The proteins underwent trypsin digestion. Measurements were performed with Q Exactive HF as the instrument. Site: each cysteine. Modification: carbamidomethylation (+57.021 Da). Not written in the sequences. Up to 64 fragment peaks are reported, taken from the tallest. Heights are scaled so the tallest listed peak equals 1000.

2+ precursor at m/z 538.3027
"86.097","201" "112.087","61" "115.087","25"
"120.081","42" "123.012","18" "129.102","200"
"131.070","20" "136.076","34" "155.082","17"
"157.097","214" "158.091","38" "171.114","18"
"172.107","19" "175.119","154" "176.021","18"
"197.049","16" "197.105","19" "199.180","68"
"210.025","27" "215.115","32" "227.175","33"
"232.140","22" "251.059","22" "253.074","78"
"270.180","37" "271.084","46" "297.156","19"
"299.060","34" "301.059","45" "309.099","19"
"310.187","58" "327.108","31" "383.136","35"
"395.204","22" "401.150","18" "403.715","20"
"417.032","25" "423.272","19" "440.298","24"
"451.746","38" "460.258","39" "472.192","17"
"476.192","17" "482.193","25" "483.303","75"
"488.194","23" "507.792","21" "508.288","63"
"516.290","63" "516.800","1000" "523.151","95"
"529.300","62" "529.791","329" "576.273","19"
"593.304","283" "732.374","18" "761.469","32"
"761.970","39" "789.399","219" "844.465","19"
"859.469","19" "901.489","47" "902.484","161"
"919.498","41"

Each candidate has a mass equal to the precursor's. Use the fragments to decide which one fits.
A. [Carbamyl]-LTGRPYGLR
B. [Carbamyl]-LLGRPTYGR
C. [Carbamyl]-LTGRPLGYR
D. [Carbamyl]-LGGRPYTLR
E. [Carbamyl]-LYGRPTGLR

It's B: [Carbamyl]-LLGRPTYGR.

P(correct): 90%
Matched peaks: 86.10 immonium L/I | 112.09 immonium R-NH3 | 129.10 a_1 | 136.08 immonium Y | 157.10 b_1 | 158.09 y_1-NH3 | 171.11 internal-LG | 175.12 y_1 | 215.12 y_2-NH3 | 232.14 y_2 | 270.18 b_2 | 297.16 y_5++ | 395.20 y_3 | 403.72 y_7++ | 451.75 y_8-NH3++ | 460.26 y_8++ | 483.30 b_4 | 529.30 parent-H2O++ | 529.79 parent-NH3++ | 576.27 y_5-NH3 | 593.30 y_5 | 732.37 y_6-NH3 | 789.40 y_7-NH3 | 844.47 b_7 | 901.49 b_8 | 902.48 y_8-NH3